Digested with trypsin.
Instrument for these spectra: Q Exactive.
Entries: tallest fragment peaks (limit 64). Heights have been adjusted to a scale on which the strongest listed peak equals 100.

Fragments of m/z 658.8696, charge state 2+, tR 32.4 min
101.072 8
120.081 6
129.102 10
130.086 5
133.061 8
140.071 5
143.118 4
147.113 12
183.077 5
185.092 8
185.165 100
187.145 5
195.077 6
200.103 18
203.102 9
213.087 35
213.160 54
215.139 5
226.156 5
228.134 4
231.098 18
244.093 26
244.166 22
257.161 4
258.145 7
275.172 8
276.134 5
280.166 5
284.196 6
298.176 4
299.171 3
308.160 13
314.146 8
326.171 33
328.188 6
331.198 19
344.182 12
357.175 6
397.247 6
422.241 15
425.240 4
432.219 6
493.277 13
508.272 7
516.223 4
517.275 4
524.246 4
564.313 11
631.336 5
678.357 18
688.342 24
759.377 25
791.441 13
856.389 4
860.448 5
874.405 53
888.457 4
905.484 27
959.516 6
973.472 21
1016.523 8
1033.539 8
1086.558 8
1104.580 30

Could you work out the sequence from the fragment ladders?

Precursor neutral mass is 1315.725 Da (m/z 658.8696, charge state 2+).

y ladder from the C-terminus, baseline water + proton = 19.018:
y1 147.113: +128.095 = K
y2 275.172: +128.059 = Q
y3 422.241: +147.069 = F
y4 493.277: +71.036 = A
y5 564.313: +71.036 = A
y6 678.357: +114.044 = N
y7 791.441: +113.084 = L/I
y8 905.484: +114.043 = N
y9 1033.539: +128.055 = Q
y10 1104.580: +71.041 = A
The whole peptide (MH+) lies 212.15 above the last y ion, matching a gap, perhaps L/I + V

From a start of one proton (1.007), the b ions read from the N-terminal end:
b2 213.160: +212.153 = a gap, perhaps L/I + V
b3 284.196: +71.036 = A

These singly charged ions give only part of the sequence: (212.153 Da)AQNLNAAFQK. I and L are not distinguished.

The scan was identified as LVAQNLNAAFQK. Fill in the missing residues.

The gap of 212.153 is LV, calculated 212.152.
Calculated mass 1315.725 Da; observed 1315.725 Da.

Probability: 0.99
Assigned peaks: 101.072 = immonium Q | 120.081 = immonium F | 129.102 = y1-H2O | 130.086 = y1-NH3 | 147.113 = y1 | 185.165 = a2 | 200.103 = internal AQ | 213.160 = b2 | 228.134 = internal NL | 257.161 = y2-H2O | 258.145 = y2-NH3 | 275.172 = y2 | 276.134 = internal FQ | 284.196 = b3 | 299.171 = internal VAQ | 314.146 = internal AQN | 422.241 = y3 | 493.277 = y4 | 517.275 = y9++ | 564.313 = y5 | 678.357 = y6 | 791.441 = y7 | 888.457 = y8-NH3 | 905.484 = y8 | 1016.523 = y9-NH3 | 1033.539 = y9 | 1104.580 = y10
Probable second peptide in the scan: ETLVDAGGGWSPK (2+, m/z 658.83): 231.098 = b2 | 244.166 = y2 | 331.198 = y3 | 344.182 = b3 | 688.342 = y7 | 759.377 = y8 | 874.405 = y9 | 973.472 = y10 | 1086.558 = y11